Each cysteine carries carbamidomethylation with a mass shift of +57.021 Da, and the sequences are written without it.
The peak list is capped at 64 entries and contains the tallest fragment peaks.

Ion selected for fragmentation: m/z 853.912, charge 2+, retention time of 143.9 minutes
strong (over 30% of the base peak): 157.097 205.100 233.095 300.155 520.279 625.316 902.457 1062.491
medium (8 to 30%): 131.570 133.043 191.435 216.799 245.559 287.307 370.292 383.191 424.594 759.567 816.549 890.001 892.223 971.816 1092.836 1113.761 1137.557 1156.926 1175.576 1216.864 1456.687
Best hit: TMLDALCPAVDELMK [probable]
Mods: only the fixed ones; Calculated mass: 1705.8089 Da; Matched intensity: 53%; Bonds covered: 5 of 14; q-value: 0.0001; Species: Sparus aurata; Measured neutral mass: 1705.809 Da
Labelled peaks: y4 at 520.279; y8 at 902.457; y9 at 1062.491; y10 at 1175.576; b2 at 233.095; a2 at 205.100; int(LDA) at 300.155; int(PAVD) at 383.191; int(PAVDEL) at 625.316; immonium C(cam) at 133.043

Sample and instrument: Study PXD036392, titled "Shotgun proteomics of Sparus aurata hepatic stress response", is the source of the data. Source organism: Sparus aurata. Conditions of this sample: material: liver; trial: net handling; time: 45 days. The digesting enzyme was trypsin. Instrument for these spectra: Q Exactive.